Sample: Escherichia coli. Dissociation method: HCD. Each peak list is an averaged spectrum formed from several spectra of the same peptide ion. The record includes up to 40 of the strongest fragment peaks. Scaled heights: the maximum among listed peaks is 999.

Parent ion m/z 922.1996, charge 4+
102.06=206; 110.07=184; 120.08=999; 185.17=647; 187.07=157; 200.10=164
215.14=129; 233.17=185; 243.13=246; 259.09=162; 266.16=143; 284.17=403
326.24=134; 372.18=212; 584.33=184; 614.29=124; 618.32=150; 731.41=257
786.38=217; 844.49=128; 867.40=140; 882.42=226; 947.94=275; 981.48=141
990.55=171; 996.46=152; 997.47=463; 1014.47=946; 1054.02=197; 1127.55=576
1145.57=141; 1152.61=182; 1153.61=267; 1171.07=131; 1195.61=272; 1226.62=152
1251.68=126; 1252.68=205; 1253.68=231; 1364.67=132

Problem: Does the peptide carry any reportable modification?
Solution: No, none.

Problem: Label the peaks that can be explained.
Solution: y2+ 284.17; y3++ 200.10; y5+ 614.29; y7+ 786.38; y9+ 1014.47; y10+ 1127.55; y11+ 1226.62; y16++ 882.42; y17++ 947.94; y18++ 997.47; y19++ 1054.02; y21++ 1171.07; b3+ 326.24; b5+ 584.33; b10+ 1145.57; y2-H2O+ 266.16; y9-H2O+ 996.46; a2+ 185.17; int(GE) 187.07; int(IE-CO) 215.14; int(IE) 243.13; int(EE) 259.09; int(IEE) 372.18; Imm-E 102.06; Imm-H 110.07; Imm-F 120.08

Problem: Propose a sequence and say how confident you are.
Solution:
* IVIEEFLDGEEASFIVMVDGEHVLPMATSQDHK, 99%

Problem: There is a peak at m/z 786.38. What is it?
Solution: The signal at m/z 786.38 is annotated y7+: the last 7 residues (ATSQDHK), charge 1+.